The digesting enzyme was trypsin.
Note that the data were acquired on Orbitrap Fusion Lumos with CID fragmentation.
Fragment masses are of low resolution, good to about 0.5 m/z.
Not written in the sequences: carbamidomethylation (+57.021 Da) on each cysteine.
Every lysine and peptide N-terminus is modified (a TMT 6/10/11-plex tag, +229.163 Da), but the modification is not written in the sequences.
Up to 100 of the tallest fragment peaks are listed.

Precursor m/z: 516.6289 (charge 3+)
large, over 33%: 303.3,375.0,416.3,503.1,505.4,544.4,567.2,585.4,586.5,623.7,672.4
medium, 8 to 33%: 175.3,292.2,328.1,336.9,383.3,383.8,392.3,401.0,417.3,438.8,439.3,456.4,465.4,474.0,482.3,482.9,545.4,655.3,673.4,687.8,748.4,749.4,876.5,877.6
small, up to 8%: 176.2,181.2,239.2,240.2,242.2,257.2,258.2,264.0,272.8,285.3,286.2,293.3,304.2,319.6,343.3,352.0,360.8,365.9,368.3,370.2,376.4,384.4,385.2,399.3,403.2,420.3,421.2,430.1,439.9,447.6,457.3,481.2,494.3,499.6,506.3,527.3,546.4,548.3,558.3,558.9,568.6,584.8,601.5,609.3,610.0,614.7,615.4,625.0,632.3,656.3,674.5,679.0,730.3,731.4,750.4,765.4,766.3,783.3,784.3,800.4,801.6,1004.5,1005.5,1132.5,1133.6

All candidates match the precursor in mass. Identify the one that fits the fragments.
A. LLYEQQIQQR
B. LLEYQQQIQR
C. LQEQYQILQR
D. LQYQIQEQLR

Which one? B, LLEYQQQIQR.

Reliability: 99%
Marked peaks: 175.3 [y1], 303.3 [y2], 336.9 [y5++], 401.0 [y6++], 416.3 [y3], 417.3 [y3 13C], 438.8 [b5++], 456.4 [b2], 457.3 [b2 13C], 482.3 [y7++], 503.1 [b6++], 527.3 [y4-NH3], 544.4 [y4], 545.4 [y4 13C], 567.2 [b7++], 585.4 [b3], 586.5 [b3 13C], 623.7 [b8++], 655.3 [y5-NH3], 656.3 [y5-NH3 13C], 672.4 [y5], 673.4 [y5 13C], 687.8 [b9++], 748.4 [b4], 749.4 [b4 13C], 800.4 [y6], 876.5 [b5], 1004.5 [b6], 1132.5 [b7]